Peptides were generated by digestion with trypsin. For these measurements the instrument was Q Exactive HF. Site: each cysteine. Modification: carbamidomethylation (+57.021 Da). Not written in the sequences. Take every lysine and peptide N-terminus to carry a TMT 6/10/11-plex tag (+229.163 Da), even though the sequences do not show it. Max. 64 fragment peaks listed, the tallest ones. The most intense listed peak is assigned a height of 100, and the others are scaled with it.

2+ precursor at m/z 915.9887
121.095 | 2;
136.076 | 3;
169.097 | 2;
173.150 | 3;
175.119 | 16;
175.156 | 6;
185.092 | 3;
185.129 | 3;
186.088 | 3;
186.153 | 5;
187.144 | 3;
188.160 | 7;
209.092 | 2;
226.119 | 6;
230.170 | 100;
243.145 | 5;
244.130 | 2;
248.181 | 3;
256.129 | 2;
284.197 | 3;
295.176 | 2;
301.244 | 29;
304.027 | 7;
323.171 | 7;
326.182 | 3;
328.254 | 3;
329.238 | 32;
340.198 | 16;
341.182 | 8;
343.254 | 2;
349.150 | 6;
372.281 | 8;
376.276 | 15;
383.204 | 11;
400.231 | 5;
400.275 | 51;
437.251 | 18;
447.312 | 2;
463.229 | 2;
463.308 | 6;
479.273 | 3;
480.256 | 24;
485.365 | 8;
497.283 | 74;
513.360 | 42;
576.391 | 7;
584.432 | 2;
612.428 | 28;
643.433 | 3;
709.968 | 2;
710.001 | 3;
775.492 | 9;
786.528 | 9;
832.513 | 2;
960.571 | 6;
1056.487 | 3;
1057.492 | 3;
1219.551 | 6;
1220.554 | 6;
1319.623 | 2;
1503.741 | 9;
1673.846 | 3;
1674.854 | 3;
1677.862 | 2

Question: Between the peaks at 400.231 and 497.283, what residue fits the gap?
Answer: A residue mass of 97.053, that of proline (P), matches the observed gap of 97.052.

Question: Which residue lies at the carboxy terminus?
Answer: Arginine, written R.

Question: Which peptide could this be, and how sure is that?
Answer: {"VALVYGQMNEPPGAR": "99%"}

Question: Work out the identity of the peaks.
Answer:
- 136.076: immonium Y
- 175.119: y1
- 185.129: int. AL
- 186.088: int. GQ
- 226.119: int. PGA
- 230.170: intact tag
- 284.197: int. ALV
- 301.244: a1
- 323.171: int. PPGA
- 329.238: b1
- 349.150: int. YGQ
- 372.281: a2
- 383.204: y4-NH3
- 400.231: y4
- 400.275: b2
- 480.256: y5-NH3
- 485.365: a3
- 497.283: y5
- 513.360: b3
- 584.432: a4
- 612.428: b4
- 775.492: b5
- 832.513: b6
- 960.571: b7
- 1056.487: y10
- 1057.492: y10 M+1
- 1219.551: y11
- 1220.554: y11 M+1

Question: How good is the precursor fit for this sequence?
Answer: From the calculated m/z, 915.9903, an error of -1.8 ppm follows.

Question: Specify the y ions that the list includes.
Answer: y1, y4, y5, y10 and y11.

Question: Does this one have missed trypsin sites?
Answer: The peptide contains none.

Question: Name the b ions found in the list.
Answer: b1, b2, b3, b4, b5, b6 and b7.